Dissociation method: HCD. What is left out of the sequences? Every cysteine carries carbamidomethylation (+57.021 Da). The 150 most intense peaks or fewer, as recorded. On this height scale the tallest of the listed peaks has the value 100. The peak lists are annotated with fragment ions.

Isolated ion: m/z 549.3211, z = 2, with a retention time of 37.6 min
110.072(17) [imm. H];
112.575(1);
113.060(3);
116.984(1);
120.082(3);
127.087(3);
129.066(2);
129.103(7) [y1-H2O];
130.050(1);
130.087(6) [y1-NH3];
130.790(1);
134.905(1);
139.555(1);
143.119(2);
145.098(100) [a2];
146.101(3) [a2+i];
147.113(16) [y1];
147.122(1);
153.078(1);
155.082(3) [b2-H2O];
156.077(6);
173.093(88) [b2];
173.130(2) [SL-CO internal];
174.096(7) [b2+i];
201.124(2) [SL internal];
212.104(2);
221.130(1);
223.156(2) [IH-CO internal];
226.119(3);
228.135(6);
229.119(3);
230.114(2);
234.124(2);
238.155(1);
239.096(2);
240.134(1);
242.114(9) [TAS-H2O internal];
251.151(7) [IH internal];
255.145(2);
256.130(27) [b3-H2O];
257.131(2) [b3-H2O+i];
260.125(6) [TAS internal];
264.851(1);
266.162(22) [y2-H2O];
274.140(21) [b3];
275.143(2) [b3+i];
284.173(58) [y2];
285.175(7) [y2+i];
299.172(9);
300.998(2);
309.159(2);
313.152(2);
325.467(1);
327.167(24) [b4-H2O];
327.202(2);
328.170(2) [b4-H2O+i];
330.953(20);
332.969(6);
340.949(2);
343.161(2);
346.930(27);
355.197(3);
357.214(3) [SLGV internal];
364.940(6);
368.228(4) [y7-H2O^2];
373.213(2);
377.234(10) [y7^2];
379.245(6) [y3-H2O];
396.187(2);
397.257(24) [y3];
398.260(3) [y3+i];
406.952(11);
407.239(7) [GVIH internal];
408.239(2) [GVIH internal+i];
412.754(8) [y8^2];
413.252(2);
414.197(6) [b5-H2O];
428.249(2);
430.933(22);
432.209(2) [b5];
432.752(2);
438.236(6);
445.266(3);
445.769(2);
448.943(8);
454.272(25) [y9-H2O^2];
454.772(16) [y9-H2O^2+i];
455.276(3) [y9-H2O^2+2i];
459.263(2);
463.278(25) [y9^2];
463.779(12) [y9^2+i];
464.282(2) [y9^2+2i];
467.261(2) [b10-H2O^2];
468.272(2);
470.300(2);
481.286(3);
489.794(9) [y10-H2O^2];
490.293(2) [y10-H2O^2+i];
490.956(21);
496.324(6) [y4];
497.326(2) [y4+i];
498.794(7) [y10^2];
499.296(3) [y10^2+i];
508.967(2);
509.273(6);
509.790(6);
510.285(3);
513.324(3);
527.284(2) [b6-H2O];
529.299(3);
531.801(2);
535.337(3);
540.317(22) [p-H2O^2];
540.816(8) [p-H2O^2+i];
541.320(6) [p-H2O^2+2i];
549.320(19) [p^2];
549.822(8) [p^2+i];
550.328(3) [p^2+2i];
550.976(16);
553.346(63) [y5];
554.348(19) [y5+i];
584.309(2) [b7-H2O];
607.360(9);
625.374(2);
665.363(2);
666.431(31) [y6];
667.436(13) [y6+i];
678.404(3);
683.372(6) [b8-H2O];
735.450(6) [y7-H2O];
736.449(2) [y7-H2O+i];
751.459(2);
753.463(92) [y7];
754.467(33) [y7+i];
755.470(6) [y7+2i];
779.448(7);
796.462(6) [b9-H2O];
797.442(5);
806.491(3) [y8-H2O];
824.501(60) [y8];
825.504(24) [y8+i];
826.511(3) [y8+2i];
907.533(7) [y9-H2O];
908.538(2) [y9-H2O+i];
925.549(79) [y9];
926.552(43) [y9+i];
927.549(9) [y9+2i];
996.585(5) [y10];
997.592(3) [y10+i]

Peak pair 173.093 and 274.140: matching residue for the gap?
A difference of 101.047 is observed; it matches threonine (T), residue mass 101.048.

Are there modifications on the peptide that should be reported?
None.

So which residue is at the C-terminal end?
That is lysine (K).

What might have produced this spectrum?
TATASLGVIHK
Est. probability: 0.99

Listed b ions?
b2, b3 and b5.